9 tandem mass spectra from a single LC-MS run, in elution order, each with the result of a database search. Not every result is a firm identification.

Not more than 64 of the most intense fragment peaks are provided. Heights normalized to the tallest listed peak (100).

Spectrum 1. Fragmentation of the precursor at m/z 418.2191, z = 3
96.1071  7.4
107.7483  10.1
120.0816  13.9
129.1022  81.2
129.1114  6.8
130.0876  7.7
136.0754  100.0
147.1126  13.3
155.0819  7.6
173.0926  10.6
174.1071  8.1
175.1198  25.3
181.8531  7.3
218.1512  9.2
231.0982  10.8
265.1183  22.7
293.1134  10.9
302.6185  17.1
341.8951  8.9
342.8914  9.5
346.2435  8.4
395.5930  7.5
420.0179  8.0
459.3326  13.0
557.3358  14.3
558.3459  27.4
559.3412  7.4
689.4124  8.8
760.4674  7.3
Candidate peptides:
* YEEAATELKAK (prob. 0.99)
Intensity explained: 64%
Protein's organism: Aspergillus brasiliensis
Measured neutral mass: 1251.635 Da
Assigned peaks:
* 129.1022 = y1-18
* 130.0876 = y1-17
* 136.0754 = immonium Y
* 147.1126 = y1
* 155.0819 = int AT-18
* 173.0926 = int AT
* 218.1512 = y2
* 231.0982 = int TE
* 265.1183 = a2
* 293.1134 = b2
* 346.2435 = y3
* 459.3326 = y4
* 689.4124 = y6
* 760.4674 = y7

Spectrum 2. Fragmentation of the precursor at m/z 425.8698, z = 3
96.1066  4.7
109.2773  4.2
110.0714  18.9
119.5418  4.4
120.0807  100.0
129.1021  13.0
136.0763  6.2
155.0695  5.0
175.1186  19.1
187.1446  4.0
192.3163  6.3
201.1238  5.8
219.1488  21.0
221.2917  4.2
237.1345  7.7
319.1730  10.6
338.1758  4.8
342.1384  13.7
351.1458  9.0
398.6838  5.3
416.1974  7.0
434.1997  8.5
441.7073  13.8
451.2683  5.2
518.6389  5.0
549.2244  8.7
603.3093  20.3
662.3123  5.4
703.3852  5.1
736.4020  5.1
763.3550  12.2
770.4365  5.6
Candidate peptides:
* FEVHTIDDGSR (prob. 0.99)
Intensity explained: 57%
Protein's organism: Aspergillus brasiliensis
Measured neutral mass: 1274.588 Da
Assigned peaks:
* 110.0714 = immonium H
* 120.0807 = immonium F
* 175.1186 = y1
* 237.1345 = int VH
* 319.1730 = y3
* 434.1997 = y4
* 441.7073 = y8-18(2+)
* 451.2683 = int VHTI
* 549.2244 = y5
* 662.3123 = y6
* 763.3550 = y7

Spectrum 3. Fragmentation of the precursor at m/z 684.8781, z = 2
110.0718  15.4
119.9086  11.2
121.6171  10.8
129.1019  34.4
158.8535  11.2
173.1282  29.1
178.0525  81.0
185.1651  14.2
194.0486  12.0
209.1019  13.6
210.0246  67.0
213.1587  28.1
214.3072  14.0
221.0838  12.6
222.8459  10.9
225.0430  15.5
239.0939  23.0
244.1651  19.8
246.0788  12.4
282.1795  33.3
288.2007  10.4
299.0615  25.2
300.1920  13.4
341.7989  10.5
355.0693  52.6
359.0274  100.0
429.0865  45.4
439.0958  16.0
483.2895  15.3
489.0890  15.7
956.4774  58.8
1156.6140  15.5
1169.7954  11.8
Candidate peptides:
* VLSIGGASNSPAAPK (prob. 0.90)
Intensity explained: 27%
Protein's organism: Aspergillus brasiliensis
Measured neutral mass: 1367.742 Da
Assigned peaks:
* 129.1019 = y1-18
* 185.1651 = a2
* 213.1587 = b2
* 244.1651 = y2
* 282.1795 = b3-18
* 300.1920 = b3
* 483.2895 = y5
* 956.4774 = y11
* 1156.6140 = y13

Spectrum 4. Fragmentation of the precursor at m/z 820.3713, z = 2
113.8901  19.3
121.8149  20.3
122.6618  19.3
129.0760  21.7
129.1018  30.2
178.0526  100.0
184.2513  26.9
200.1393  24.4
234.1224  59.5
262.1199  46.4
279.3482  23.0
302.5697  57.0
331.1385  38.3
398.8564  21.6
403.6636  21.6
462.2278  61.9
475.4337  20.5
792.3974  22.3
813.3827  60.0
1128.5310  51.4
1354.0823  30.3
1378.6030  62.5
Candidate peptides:
* NFSYTDVHVDGTER (prob. 0.90)
Intensity explained: 45%
Protein's organism: Aspergillus brasiliensis
Measured neutral mass: 1638.728 Da
Assigned peaks:
* 234.1224 = a2
* 262.1199 = b2
* 331.1385 = b3-18
* 462.2278 = y4
* 813.3827 = y7
* 1128.5310 = y10
* 1378.6030 = y12

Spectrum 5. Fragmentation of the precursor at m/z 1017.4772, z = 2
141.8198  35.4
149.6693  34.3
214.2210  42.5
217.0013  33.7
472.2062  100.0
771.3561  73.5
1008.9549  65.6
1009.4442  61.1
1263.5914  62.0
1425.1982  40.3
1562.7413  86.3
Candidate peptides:
* NQTDRYSLAVDAIDHC(+57.02)R (prob. 0.60)
Measured neutral mass: 2032.940 Da
Assigned peaks:
* 472.2062 = y3
* 771.3561 = y6
* 1008.9549 = precursor-17(2+)
* 1263.5914 = b11
* 1562.7413 = b14

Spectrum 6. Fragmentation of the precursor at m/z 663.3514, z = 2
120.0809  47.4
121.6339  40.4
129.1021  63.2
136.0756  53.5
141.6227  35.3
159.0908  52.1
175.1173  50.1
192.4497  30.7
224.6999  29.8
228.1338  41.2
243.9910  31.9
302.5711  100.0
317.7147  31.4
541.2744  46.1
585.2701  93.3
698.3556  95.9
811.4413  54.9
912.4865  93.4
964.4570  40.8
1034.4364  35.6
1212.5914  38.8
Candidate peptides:
* INWTIIGHSER (prob. 0.99)
Intensity explained: 51%
Protein's organism: Aspergillus brasiliensis
Measured neutral mass: 1324.688 Da
Assigned peaks:
* 159.0908 = immonium W
* 175.1173 = y1
* 228.1338 = b2
* 541.2744 = y9-17(2+)
* 585.2701 = y5
* 698.3556 = y6
* 811.4413 = y7
* 912.4865 = y8
* 1212.5914 = y10

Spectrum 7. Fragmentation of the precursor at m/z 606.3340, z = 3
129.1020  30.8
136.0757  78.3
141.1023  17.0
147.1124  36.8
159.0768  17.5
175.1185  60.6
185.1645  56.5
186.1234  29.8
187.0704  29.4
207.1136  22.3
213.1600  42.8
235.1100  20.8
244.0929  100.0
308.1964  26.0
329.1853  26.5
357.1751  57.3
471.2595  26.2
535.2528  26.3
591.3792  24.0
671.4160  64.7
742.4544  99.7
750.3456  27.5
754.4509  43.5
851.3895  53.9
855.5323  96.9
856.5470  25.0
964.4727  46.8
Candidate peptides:
* LVAPPLYVLTSQC(+57.02)LDK (prob. 0.99)
Intensity explained: 44%
Protein's organism: Aspergillus brasiliensis
Measured neutral mass: 1815.980 Da
Assigned peaks:
* 129.1020 = y1-18
* 136.0757 = immonium Y
* 147.1124 = y1
* 185.1645 = a2
* 213.1600 = b2
* 308.1964 = int PPL
* 471.2595 = int PPLY
* 535.2528 = y4
* 591.3792 = b6
* 750.3456 = y6
* 754.4509 = b7
* 851.3895 = y7
* 964.4727 = y8
Likely also present: DAGLIAGLNVLR, 2+, precursor 606.36. Ions: y1 175.1185, b2 187.0704, b3 244.0929, b4 357.1751, y6 671.4160, y7 742.4544

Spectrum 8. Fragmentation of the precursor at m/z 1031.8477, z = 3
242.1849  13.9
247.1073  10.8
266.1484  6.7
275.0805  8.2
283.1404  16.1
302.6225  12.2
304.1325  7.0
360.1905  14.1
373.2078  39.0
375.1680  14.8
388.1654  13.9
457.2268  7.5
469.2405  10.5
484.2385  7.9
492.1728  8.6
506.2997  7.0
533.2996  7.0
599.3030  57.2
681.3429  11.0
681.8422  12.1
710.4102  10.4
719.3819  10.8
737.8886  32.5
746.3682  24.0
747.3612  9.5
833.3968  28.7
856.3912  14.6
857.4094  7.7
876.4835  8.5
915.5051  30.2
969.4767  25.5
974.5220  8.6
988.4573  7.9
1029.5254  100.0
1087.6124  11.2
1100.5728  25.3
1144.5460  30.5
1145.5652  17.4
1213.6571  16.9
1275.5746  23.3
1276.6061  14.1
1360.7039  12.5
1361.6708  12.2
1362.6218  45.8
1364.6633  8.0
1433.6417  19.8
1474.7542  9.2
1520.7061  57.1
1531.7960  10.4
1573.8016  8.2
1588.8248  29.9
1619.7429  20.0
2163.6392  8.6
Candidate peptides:
* YTLKPGQSVLC(+57.02)NLVSASMDPVSFPEPEK (prob. 0.99)
Intensity explained: 66%
Protein's organism: Aspergillus brasiliensis
Measured neutral mass: 3092.521 Da
Assigned peaks:
* 242.1849 = int LK
* 247.1073 = b2-18
* 275.0805 = int C(+57.02)N
* 283.1404 = int PGQ
* 360.1905 = b3-18
* 373.2078 = y3
* 388.1654 = int LC(+57.02)N
* 469.2405 = int PGQSV
* 484.2385 = y4-18
* 506.2997 = b4
* 599.3030 = y5
* 681.3429 = b12(2+)
* 681.8422 = b12(2+) 13C
* 737.8886 = b13(2+)
* 746.3682 = y6
* 833.3968 = y7
* 974.5220 = b9
* 1029.5254 = y9
* 1087.6124 = b10
* 1144.5460 = y10
* 1275.5746 = y11
* 1361.6708 = b12
* 1362.6218 = y12
* 1433.6417 = y13
* 1474.7542 = b13
* 1520.7061 = y14
* 1573.8016 = b14
* 1619.7429 = y15
Likely also present: MTAAVGGNFIANPVWSTLGR, 2+, precursor 1031.53. Ions: b3 304.1325, b4 375.1680, y5 533.2996, y6 719.3819, y8 915.5051, y10 1100.5728, y11 1213.6571, y14 1531.7960, y15 1588.8248

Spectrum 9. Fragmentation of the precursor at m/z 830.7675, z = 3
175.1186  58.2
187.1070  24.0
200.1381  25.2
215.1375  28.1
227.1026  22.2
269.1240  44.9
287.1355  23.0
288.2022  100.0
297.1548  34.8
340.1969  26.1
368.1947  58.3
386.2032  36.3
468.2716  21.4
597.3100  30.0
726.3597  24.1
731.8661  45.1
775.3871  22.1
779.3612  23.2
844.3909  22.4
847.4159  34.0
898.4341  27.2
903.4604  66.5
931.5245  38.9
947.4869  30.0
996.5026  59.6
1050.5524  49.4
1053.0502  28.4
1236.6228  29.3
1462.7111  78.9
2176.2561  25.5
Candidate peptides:
* AGASVISVLTEPEWFKGSIDDLR (prob. 0.90)
Intensity explained: 68%
Protein's organism: Aspergillus brasiliensis
Measured neutral mass: 2489.281 Da
Assigned peaks:
* 175.1186 = y1
* 187.1070 = int SV
* 215.1375 = int LT
* 227.1026 = int EP
* 269.1240 = b4-18
* 287.1355 = b4
* 288.2022 = y2
* 368.1947 = b5-18
* 386.2032 = b5
* 731.8661 = y12(2+)
* 775.3871 = y7
* 903.4604 = y15(2+)
* 996.5026 = y17(2+)
* 1050.5524 = y9
* 1053.0502 = y18(2+)
* 1236.6228 = y10
* 1462.7111 = y12

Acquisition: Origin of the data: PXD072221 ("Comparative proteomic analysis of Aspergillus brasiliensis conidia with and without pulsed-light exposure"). The sample was obtained from Aspergillus brasiliensis CBS 101740. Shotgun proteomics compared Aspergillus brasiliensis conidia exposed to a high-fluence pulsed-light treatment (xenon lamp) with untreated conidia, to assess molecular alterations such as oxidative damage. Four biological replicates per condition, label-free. Experimental condition: strain: CBS 101740; material: conidia; treatment: untreated control; dose: 0 J/cm2. Proteins were cut into peptides with trypsin. Spectra from Q Exactive HF.